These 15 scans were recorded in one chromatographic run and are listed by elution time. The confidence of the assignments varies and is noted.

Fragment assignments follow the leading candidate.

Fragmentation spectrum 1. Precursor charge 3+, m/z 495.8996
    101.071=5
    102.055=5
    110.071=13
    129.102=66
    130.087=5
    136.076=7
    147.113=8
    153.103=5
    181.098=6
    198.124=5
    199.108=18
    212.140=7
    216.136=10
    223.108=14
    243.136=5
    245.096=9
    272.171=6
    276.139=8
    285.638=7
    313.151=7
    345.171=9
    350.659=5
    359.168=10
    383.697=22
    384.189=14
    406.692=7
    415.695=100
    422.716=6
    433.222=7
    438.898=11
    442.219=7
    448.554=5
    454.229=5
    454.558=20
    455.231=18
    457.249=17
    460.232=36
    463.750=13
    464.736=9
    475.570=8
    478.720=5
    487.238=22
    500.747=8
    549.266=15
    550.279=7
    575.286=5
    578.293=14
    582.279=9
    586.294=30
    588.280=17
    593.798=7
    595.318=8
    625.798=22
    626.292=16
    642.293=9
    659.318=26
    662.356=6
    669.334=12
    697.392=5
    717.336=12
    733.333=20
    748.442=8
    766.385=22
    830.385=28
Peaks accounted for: no assignments
Candidate peptides: not identified

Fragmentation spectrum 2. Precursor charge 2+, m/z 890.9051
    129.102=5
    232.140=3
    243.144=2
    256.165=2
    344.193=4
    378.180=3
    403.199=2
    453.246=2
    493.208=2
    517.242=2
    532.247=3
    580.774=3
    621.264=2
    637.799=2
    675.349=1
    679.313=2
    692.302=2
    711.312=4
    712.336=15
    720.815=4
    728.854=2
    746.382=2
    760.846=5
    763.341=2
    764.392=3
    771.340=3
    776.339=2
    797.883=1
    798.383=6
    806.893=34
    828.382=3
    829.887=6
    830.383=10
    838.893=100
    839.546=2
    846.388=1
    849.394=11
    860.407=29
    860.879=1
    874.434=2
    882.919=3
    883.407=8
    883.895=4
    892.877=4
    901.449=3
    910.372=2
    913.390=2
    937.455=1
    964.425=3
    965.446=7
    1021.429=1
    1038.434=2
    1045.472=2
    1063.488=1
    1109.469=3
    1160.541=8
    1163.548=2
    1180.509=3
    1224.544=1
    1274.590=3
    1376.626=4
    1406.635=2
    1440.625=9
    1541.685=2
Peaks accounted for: no assignments
Candidate peptides: not identified

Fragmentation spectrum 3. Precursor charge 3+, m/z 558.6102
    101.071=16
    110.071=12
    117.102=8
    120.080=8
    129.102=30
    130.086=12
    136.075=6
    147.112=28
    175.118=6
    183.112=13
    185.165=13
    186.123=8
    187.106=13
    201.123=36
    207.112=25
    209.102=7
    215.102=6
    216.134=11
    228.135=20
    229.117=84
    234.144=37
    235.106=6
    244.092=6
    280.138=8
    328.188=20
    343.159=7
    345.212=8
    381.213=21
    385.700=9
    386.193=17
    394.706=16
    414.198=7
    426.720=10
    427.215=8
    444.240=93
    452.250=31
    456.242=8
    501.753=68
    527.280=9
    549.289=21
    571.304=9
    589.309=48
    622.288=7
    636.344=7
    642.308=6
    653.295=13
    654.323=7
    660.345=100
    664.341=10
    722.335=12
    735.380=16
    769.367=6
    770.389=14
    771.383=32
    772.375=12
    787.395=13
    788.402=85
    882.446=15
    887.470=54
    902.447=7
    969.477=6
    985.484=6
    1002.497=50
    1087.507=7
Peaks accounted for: no assignments
Candidate peptides: not identified
Several fragments fit a peptide of similar m/z: LDVQAHAFSK (2+, m/z 558.29): y1+ 147.112, b2+ 229.117, y2+ 234.144, b3+ 328.188, y3+ 381.213, y4+ 452.250, b4+ 456.242, b5+ 527.280, y5+ 589.309, y6+ 660.345, b6+ 664.341, b7+ 735.380, y7+ 788.402, b8+ 882.446, y8+ 887.470, b9+ 969.477, y9+ 1002.497

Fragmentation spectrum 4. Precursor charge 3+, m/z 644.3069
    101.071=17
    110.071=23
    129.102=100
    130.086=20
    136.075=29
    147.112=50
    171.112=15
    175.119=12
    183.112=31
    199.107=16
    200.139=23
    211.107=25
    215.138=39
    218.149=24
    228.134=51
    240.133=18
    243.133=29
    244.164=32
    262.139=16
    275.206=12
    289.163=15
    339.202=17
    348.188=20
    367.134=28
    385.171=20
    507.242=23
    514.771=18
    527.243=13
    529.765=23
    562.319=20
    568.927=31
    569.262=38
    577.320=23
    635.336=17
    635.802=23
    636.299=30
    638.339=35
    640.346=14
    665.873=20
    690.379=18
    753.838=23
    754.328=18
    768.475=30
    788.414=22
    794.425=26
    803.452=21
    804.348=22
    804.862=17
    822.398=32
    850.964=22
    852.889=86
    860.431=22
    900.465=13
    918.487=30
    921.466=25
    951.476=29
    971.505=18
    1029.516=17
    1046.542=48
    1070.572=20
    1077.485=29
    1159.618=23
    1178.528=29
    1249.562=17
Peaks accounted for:
- y12++ iso1, 636.299
- y12++, 635.802
- y2+, 289.163
- y1+, 175.119
Candidate peptides:
1. KM(+15.99)GRGDGEVINADDPANR - 0.25
2. AKKESEAEGQPDEQQEK - 0.05
The evidence is split between these peptides.
Looks chimeric with: LEQDLQTLSNK (2+, m/z 644.84): y1+ 147.112, b2+ 243.133, y3+ 348.188, y5+ 562.319, y6+ 690.379, y8+ 918.487, y9+ 1046.542

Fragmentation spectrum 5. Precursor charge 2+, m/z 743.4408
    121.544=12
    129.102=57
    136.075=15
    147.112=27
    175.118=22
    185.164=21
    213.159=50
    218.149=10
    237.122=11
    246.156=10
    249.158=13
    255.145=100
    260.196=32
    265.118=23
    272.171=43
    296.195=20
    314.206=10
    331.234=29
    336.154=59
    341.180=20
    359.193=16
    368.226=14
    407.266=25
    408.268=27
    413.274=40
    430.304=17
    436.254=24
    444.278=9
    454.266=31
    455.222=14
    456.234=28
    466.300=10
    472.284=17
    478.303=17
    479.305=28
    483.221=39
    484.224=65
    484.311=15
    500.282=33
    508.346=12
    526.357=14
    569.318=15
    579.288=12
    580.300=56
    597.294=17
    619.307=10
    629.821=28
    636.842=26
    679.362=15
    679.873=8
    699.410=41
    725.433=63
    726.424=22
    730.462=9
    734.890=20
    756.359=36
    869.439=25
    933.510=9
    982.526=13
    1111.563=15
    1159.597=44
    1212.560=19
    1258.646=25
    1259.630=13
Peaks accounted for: no assignments
Candidate peptides: no confident match

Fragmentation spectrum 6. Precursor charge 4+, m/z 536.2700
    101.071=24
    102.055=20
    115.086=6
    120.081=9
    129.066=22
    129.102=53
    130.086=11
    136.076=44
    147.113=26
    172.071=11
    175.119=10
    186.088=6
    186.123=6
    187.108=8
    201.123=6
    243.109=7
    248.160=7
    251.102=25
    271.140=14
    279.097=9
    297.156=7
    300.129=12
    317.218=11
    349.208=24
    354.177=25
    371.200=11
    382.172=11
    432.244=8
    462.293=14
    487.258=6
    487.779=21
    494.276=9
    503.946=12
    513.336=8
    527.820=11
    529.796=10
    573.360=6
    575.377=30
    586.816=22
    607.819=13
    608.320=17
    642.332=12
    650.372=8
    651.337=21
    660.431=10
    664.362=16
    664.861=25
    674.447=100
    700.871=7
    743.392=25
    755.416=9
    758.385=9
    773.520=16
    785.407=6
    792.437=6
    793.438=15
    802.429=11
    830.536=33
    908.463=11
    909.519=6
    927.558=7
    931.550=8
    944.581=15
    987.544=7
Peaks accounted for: no assignments
Candidate peptides: no reliable match

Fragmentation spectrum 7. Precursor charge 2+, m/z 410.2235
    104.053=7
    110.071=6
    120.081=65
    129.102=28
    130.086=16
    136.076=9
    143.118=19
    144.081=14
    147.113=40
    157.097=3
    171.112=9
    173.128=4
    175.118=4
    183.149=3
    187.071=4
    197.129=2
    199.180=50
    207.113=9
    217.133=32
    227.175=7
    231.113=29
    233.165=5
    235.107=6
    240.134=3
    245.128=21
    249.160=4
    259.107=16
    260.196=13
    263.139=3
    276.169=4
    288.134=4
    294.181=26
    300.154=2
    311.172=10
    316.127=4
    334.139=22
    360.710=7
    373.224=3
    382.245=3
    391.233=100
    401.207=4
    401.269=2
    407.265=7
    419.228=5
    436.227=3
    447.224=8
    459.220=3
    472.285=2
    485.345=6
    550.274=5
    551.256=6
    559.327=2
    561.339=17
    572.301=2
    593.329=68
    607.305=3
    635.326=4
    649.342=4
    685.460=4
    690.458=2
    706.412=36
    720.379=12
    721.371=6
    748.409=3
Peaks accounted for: no assignments
Candidate peptides: not identified

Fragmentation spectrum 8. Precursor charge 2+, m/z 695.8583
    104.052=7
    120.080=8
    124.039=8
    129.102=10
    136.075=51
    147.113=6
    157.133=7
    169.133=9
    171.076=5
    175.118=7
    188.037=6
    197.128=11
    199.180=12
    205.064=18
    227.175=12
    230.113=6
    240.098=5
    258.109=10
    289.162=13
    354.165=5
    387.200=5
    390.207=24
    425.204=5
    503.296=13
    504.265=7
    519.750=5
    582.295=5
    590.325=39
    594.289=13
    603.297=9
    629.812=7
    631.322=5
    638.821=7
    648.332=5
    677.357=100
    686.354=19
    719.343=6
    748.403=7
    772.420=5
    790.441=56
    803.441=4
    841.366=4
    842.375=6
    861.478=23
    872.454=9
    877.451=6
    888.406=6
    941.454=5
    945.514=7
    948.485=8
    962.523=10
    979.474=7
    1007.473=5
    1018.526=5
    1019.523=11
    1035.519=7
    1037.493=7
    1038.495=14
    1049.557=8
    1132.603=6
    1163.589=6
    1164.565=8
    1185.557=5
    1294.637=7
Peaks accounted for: no assignments
Candidate peptides: none found

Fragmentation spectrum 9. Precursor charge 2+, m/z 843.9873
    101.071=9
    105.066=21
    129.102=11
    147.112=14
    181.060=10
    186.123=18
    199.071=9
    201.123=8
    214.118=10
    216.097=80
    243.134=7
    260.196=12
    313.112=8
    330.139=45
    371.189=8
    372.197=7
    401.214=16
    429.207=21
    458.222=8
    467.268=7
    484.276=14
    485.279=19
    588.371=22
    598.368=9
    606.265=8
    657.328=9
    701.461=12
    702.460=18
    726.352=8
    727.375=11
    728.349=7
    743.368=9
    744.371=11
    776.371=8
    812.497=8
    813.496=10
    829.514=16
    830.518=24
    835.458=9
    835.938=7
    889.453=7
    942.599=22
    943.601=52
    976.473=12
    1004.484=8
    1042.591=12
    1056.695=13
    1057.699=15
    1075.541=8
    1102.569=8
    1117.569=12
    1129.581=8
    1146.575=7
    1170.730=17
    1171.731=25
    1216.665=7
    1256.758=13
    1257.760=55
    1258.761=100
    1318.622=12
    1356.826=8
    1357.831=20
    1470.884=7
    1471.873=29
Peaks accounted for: no assignments
Candidate peptides: not identified

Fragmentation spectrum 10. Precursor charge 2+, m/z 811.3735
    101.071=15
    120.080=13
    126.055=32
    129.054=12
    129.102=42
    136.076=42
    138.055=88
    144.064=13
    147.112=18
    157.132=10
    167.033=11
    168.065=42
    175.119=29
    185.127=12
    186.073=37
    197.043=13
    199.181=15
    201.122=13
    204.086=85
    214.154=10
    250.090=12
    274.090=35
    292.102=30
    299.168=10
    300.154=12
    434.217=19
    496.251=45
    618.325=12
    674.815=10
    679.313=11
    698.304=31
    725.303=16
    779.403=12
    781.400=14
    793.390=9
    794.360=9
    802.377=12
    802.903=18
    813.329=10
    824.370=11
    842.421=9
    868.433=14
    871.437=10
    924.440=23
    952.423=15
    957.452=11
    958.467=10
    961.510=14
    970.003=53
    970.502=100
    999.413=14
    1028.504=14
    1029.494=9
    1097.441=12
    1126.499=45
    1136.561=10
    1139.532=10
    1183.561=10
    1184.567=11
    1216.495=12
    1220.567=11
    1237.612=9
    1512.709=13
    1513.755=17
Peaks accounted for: no assignments
Candidate peptides: no confident match

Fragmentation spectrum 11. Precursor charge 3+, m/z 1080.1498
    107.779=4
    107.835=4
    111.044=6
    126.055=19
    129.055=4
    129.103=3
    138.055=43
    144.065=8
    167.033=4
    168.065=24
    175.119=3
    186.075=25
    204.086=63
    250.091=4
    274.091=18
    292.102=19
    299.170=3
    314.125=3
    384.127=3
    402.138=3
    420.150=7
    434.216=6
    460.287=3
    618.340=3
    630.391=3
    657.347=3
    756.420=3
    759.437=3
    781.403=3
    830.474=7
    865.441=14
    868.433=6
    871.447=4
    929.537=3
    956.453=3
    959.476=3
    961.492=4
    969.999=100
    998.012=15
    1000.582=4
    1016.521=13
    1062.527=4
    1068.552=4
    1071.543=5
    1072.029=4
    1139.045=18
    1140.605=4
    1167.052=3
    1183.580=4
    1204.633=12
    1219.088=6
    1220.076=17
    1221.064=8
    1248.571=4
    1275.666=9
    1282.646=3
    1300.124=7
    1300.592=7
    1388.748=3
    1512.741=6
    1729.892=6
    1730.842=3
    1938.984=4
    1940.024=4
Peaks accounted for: no assignments
Candidate peptides: unassigned

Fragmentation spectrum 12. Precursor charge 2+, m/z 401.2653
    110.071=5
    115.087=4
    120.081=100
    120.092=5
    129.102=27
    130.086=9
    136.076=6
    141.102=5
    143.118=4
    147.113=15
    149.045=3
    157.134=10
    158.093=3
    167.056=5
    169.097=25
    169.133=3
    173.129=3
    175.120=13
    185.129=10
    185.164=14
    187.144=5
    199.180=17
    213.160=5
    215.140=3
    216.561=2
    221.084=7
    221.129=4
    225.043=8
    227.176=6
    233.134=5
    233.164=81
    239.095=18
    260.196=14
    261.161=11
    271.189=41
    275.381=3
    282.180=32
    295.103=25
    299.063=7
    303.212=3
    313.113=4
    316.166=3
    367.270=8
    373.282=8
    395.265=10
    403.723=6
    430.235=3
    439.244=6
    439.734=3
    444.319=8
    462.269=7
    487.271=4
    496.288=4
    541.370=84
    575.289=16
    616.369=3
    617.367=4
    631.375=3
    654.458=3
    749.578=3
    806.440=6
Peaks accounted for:
- imm. F, 120.081
- y5+, 541.370
- a2+, 233.164
- y5++, 271.189
- int LPA, 282.180
- y1-H2O+, 129.102
- int PA, 169.097
- int IL-CO, 199.180
- y1+, 147.113
- y2+, 260.196
- b2+, 261.161
- int AI, 185.129
- int LPAI, 395.265
- int AI-CO, 157.134
- y1-NH3+, 130.086
- y4+, 444.319
- y3+, 373.282
- int IL, 227.176
- int PA-CO, 141.102
- y6+, 654.458
Candidate peptides:
1. FLPAILK - 0.95
PTMs: none; Formula: C41H68N8O8; Monoisotopic mass: 800.5160 Da

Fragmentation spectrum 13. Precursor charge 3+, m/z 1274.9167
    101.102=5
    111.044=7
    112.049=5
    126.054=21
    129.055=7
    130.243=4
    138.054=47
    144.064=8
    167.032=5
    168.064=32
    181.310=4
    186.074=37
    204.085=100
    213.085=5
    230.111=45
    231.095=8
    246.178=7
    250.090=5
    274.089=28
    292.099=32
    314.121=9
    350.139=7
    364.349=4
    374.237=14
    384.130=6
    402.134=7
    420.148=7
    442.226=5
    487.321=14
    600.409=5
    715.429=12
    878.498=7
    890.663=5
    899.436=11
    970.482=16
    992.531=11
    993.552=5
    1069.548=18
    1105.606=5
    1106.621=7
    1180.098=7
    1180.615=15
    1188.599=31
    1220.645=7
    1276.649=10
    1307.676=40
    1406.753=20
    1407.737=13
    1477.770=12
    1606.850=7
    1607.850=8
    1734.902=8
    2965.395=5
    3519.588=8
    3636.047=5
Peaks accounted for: no assignments
Candidate peptides: none found

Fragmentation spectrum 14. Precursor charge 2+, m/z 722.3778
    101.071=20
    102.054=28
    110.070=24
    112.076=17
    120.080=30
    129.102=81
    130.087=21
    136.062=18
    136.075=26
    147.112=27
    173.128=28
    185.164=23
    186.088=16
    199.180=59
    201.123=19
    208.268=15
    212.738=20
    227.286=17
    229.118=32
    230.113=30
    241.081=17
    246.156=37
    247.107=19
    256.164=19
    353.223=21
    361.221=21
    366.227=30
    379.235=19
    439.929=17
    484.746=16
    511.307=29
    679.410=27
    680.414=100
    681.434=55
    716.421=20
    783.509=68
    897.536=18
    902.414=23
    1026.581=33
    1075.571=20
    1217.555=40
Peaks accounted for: no assignments
Candidate peptides: unidentified

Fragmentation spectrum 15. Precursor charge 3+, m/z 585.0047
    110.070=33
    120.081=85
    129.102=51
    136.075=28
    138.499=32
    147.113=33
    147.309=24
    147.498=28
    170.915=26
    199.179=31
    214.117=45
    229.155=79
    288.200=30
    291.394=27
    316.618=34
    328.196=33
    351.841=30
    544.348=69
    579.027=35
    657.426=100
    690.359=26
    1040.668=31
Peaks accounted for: no assignments
Candidate peptides: no peptide assigned

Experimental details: The digestion used trypsin. Data were collected with HCD fragmentation on Orbitrap Exploris 480.